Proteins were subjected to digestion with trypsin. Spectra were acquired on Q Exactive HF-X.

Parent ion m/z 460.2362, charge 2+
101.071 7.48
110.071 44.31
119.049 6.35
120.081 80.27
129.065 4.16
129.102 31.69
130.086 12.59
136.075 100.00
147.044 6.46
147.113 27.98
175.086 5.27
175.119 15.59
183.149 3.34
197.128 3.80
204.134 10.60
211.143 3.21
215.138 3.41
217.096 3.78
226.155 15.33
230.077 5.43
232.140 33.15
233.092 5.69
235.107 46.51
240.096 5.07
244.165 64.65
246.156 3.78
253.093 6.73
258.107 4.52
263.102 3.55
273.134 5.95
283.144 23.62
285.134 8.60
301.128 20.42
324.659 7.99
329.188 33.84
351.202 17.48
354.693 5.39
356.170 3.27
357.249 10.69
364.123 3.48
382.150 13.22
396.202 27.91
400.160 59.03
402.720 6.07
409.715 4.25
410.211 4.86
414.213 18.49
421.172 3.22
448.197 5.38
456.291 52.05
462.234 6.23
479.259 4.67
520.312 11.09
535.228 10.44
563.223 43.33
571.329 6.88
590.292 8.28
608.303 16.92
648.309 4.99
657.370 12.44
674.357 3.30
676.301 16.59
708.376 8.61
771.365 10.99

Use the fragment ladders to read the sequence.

Taking the precursor at m/z 460.2362 with its charge of 2+, we get a neutral mass of 918.458 Da.

Series: y; read from: C-terminus; start: water plus a proton (19.018):
y1 147.113: +128.095 = K
y2 244.165: +97.052 = P
y3 357.249: +113.084 = L/I
y4 520.312: +163.063 = Y
y5 657.370: +137.058 = H
Gap between the last y ion and the whole peptide (MH+): 262.10 = a gap, perhaps D + F, or M + M

Series: b; read from: N-terminus; start: a proton (1.007):
b2 263.102: +262.095 = a gap, perhaps D + F, or M + M
b3 400.160: +137.058 = H
b4 563.223: +163.063 = Y
b5 676.301: +113.078 = L/I
Step from the final b ion to the whole peptide (MH+ - H2O): 225.15 = a gap, perhaps K + P

These singly charged ions give only part of the sequence: <gap 262.095>HYLPK. Mass does not tell L from I, so L stands for either.

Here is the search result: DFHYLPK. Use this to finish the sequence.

262.095 Da is DF, whose residues add up to 262.095.
Total: 918.460 Da calculated, 918.458 Da from the precursor.

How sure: 99%
Annotated peaks: 110.071 (imm H) | 120.081 (imm F) | 129.102 (y1-H2O+) | 130.086 (y1-NH3+) | 136.075 (imm Y) | 147.113 (y1+) | 183.149 (internal LP-CO) | 211.143 (internal LP) | 226.155 (y2-H2O+) | 235.107 (a2+) | 244.165 (y2+) | 263.102 (b2+) | 273.134 (internal HY-CO) | 285.134 (internal FH) | 301.128 (internal HY) | 329.188 (y5++) | 357.249 (y3+) | 382.150 (b3-H2O+) | 400.160 (b3+) | 402.720 (y6++) | 414.213 (internal HYL) | 448.197 (internal FHY) | 520.312 (y4+) | 535.228 (a4+) | 563.223 (b4+) | 648.309 (a5+) | 657.370 (y5+) | 676.301 (b5+)